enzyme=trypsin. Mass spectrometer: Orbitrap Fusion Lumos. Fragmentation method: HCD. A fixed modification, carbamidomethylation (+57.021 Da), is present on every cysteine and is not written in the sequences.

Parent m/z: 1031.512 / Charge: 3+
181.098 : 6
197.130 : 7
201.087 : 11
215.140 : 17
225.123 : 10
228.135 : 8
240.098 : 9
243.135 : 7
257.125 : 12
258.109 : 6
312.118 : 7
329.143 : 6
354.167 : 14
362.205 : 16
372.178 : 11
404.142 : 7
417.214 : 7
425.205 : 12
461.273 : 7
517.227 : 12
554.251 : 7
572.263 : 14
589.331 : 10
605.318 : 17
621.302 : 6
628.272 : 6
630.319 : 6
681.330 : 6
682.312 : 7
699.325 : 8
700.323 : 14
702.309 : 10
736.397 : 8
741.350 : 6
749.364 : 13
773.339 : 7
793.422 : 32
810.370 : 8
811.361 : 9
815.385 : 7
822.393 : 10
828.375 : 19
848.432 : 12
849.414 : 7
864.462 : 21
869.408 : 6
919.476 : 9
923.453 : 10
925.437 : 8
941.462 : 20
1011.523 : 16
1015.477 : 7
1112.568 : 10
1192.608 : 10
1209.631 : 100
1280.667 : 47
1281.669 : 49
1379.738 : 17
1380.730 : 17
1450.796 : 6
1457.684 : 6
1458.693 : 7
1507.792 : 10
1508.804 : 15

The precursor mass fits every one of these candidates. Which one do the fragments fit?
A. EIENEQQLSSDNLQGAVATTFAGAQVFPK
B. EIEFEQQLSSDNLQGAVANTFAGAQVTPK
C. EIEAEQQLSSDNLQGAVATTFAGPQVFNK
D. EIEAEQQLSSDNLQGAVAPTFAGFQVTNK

D
Matched b and y ions by option: 3 for A, 2 for B, 13 for C and 20 for D.

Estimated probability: 99%
Annotation:
362.205 → y3 +TNK
461.273 → y4 +V
589.331 → y5 +Q
736.397 → y6 +F
793.422 → y7 +G
864.462 → y8 +A
1011.523 → y9 +F
1112.568 → y10 +T
1209.631 → y11 +P
605.318 → y11^2+
1280.667 → y12 +A
1379.738 → y13 +V
1507.792 → y15 +GA
243.135 → b2 +EI
372.178 → b3 +E
572.263 → b5 +AE
700.323 → b6 +Q
828.375 → b7 +Q
941.462 → b8 +L
1457.684 → b13
1192.608 → y11-NH3
225.123 → b2-H2O
354.167 → b3-H2O
425.205 → b4-H2O
554.251 → b5-H2O
682.312 → b6-H2O
810.370 → b7-H2O
923.453 → b8-H2O
215.140 → a2
201.087 → internal EA
228.135 → internal NL
240.098 → internal EQ-H2O
257.125 → internal QQ
258.109 → internal EQ
404.142 → internal SSDN
417.214 → internal APTF
621.302 → internal PTFAGF
1281.669 → y12 iso1
1458.693 → b13 iso1
1508.804 → y15 iso1